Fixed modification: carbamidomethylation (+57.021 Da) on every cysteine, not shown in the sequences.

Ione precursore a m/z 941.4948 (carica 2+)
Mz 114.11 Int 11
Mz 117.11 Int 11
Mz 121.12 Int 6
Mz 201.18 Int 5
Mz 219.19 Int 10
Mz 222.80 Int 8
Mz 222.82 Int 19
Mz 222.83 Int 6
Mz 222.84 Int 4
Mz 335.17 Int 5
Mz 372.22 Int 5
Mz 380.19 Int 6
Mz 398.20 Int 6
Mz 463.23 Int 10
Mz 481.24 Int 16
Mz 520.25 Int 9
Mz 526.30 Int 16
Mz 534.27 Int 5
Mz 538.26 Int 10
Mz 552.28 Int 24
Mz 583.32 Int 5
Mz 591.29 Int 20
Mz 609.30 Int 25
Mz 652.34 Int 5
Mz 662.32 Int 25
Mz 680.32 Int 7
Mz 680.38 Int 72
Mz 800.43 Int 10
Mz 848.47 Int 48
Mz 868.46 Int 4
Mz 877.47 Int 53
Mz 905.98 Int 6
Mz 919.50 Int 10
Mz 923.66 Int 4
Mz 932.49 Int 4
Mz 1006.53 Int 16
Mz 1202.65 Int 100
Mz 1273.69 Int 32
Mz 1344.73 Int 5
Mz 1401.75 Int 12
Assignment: AGPGPTGAAPVSAPAPGPGPAGK
Probability: 99%
Chemical formula: C83H132N24O26
Protein match: Striatin-4 (STRN4, Q9NRL3)
Residues: 24-46
Precursor neutral mass: 1880.975 Da
Peak assignments: [(372.22, "y4"), (526.30, "y6"), (583.32, "y7"), (848.47, "y10"), (919.50, "y11"), (1006.53, "y12"), (1202.65, "y14"), (1273.69, "y15"), (1344.73, "y16"), (1401.75, "y17"), (800.43, "y19++"), (877.47, "y21++"), (905.98, "y22++"), (380.19, "b5"), (481.24, "b6"), (538.26, "b7"), (609.30, "b8"), (868.46, "y21-H2O++"), (463.23, "b6-H2O"), (520.25, "b7-H2O"), (591.29, "b8-H2O"), (662.32, "b9-H2O"), (932.49, "precursor-H2O++"), (398.20, "internal PTGAA")]

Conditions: Organism of origin: Homo sapiens. Sample details: material: kidney tissue; method: LC-MS/MS, Q Exactive HF. Dissociation method: HCD.